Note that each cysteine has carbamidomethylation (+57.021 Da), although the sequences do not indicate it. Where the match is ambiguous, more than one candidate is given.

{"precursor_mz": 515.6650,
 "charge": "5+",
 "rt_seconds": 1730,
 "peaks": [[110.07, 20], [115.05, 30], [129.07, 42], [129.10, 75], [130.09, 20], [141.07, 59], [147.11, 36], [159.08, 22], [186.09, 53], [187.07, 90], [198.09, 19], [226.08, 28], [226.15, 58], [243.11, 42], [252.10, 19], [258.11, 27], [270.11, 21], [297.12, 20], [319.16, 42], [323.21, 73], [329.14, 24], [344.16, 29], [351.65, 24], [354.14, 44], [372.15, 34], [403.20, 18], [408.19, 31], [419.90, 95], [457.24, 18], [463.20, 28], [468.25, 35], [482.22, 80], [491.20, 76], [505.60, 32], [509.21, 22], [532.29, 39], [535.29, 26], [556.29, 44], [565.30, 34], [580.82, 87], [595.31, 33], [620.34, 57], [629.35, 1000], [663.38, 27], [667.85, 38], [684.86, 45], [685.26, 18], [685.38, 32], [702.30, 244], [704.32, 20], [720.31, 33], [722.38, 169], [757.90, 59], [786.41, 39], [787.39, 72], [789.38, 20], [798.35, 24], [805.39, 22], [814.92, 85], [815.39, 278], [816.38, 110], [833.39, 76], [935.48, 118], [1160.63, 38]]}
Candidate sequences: {"ENQHPNLLGGAGEPPKPDKLYGDK": "very strong"}
Mods: none
Mass error: +0.5 ppm
Matched intensity: 79%
Cleavages seen: 16 of 23
Identified fragments: 110.07 is immonium H | 115.05 is int. GG | 129.07 is int. GA | 129.10 is y1-H2O | 130.09 is y1-NH3 | 147.11 is y1 | 159.08 is int. GE-CO | 186.09 is int. GGA | 187.07 is int. GE | 226.08 is b2-H2O | 226.15 is int. PK | 243.11 is int. NQ | 258.11 is int. AGE | 319.16 is y3 | 323.21 is int. PPK | 344.16 is a3 | 351.65 is b6-H2O^2+ | 354.14 is b3-H2O | 372.15 is b3 | 408.19 is b7-H2O^2+ | 419.90 is y11^3+ | 468.25 is y8^2+ | 482.22 is y4 | 491.20 is b4-H2O | 505.60 is y14^3+ | 509.21 is b4 | 532.29 is y9^2+ | 535.29 is int. PPKPD | 580.82 is y10^2+ | 595.31 is y5 | 620.34 is y11-H2O^2+ | 629.35 is y11^2+ | 663.38 is int. PPKPDK | 684.86 is y12-H2O^2+ | 702.30 is b6-H2O | 720.31 is b6 | 722.38 is y13^2+ | 757.90 is y14^2+ | 786.41 is y15^2+ | 805.39 is a7 | 814.92 is y16^2+ | 833.39 is b7 | 935.48 is y8 | 1160.63 is y10

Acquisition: Experimental condition: run type: standard. Frag. method: HCD. These are synthetic peptides, not a digest.